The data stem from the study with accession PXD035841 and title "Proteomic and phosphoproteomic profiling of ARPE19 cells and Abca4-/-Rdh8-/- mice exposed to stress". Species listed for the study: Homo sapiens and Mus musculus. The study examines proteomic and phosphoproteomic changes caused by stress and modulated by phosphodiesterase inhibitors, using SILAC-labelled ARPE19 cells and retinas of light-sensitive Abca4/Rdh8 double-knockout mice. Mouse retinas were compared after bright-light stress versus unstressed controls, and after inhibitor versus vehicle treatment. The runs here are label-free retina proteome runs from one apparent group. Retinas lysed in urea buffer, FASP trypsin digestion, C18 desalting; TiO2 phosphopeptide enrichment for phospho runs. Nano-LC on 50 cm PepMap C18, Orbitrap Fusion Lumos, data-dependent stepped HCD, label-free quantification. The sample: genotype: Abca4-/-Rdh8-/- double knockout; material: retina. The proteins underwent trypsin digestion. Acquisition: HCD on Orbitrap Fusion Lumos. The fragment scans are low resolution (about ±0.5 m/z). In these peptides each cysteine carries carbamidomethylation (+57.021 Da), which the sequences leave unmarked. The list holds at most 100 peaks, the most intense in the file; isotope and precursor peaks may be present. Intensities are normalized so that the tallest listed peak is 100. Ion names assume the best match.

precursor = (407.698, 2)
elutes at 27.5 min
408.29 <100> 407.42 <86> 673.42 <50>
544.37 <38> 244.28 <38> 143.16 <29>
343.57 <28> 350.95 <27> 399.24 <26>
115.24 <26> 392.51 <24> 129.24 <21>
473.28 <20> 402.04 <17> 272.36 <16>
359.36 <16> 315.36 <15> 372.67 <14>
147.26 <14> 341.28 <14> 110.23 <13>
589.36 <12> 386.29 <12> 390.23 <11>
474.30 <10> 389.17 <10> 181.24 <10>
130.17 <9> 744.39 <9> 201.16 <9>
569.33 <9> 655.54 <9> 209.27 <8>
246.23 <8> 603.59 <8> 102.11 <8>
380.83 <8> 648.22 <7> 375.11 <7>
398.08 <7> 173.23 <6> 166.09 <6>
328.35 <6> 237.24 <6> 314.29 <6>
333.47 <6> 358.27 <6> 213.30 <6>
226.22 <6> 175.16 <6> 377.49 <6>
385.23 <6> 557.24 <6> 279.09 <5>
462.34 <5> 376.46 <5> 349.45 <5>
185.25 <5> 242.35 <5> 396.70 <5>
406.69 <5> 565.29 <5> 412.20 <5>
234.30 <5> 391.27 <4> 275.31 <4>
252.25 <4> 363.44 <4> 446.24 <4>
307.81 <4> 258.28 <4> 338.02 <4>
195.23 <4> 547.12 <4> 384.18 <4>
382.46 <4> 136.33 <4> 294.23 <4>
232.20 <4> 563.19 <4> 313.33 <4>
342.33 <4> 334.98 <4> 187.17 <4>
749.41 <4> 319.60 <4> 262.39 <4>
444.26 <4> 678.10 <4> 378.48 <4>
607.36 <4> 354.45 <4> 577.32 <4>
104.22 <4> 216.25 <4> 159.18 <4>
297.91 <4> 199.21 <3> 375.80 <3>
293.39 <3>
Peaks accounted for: 129.24 -> y1-H2O+; 147.26 -> y1+; 216.25 -> a2+; 244.28 -> y2+; 341.28 -> y3+; 350.95 -> y6++
Likeliest peptide: NETEPPK, 0.35 or PDKPDDK, 0.15 or something unlisted, 0.50
Measured neutral mass: 813.381 Da